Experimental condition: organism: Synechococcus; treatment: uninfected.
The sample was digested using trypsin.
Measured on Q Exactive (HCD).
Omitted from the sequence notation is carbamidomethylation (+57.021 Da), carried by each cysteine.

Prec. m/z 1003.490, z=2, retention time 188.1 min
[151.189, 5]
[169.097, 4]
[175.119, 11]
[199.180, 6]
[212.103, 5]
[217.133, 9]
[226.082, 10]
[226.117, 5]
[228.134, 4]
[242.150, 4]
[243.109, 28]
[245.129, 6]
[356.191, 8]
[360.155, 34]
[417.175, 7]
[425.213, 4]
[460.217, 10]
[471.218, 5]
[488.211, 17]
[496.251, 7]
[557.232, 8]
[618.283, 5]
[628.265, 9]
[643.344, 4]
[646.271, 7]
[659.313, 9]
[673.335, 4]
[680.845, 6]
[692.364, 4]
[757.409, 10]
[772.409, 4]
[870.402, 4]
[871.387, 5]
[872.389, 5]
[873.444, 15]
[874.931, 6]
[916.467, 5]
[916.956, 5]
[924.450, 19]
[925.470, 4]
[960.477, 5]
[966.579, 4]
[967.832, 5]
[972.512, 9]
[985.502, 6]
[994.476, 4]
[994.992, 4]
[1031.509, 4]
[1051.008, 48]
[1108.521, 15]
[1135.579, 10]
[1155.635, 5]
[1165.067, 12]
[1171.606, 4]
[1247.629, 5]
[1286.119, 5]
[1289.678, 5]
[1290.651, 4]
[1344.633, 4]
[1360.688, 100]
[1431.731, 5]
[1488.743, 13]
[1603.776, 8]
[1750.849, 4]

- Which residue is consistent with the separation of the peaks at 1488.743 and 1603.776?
  Gap: 115.033 | Match: aspartate (D) | Residue mass: 115.027

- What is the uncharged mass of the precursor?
  The expression (m/z − 1.00728) × 2 evaluates to 2004.965 Da.

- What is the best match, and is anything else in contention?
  {"SAPFDGAPQYVTLYASYR": "confident, 99%"}

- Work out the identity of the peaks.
  1360.688 y11
360.155 internal PFD
924.450 y16++
488.211 internal PFDGA
873.444 y7
1488.743 y13
175.119 y1
460.217 internal APQY
1135.579 y9
628.265 b7-H2O
217.133 internal PF-CO
972.512 y8
659.313 y5
1603.776 y14
557.232 b6-H2O
496.251 y4
417.175 internal PFDG
680.845 y11++
245.129 internal PF
1431.731 y12
872.389 b9 isotope
226.117 internal PQ
871.387 b9
425.213 y3
994.476 precursor-H2O++
169.097 internal AP
1750.849 y15
228.134 a3